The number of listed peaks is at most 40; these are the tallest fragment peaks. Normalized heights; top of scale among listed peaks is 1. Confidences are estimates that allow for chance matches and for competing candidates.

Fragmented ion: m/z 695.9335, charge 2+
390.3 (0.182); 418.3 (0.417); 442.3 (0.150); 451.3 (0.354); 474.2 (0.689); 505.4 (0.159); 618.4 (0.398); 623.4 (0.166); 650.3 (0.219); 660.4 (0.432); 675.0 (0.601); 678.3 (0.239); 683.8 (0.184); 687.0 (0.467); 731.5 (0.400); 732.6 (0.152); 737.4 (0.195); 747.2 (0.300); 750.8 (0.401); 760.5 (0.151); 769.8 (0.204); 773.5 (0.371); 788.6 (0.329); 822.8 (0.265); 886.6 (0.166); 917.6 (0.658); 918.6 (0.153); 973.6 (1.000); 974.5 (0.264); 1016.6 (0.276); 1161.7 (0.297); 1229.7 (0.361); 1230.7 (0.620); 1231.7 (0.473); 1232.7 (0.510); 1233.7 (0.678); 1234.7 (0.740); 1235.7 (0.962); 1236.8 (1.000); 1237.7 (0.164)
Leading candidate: [TMTpro]-LSIIGEVLSR
Certainty: confident, 99%
Elemental formula: C56[13C]7H112N14[15N]2O18
Precursor error: +0.6 ppm
Backbone bonds with an ion: 7 of 9
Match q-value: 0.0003
Protein: Mitofusin-1 (MFN1, Q8IWA4)
Residues: 64-73
Labelled peaks:
390.3 → a1
418.3 → b1
474.2 → y4
505.4 → b2
618.4 → b3
660.4 → y6
687.0 → prec-H2O 2+
731.5 → b4
732.6 → b4 isotope
760.5 → a5
773.5 → y7
788.6 → b5
886.6 → y8
917.6 → b6
918.6 → b6 isotope
973.6 → y9
974.5 → y9 isotope
1016.6 → b7

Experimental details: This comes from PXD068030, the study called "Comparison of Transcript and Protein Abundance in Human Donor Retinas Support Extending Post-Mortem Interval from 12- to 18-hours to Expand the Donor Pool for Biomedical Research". Derived from Homo sapiens. Retina punches were lysed in SDS/TEAB by bead beating and sonication, then S-Trap trypsin digested and TMTpro 16-plex labelled. The mixture was split into 20 online high-pH fractions, then run on low-pH 140-min RP LC on an Orbitrap Eclipse with SPS-MS3. Conditions of this sample: material: retina (macular punch inferior to fovea); mixed in multiplex: post-mortem interval 12 h and 18 h, 7 donors; fraction: high pH fraction 32% acetonitrile. Protein cleavage by trypsin. These are CID spectra acquired on Orbitrap Eclipse. Fragment tolerance: 0.5 m/z.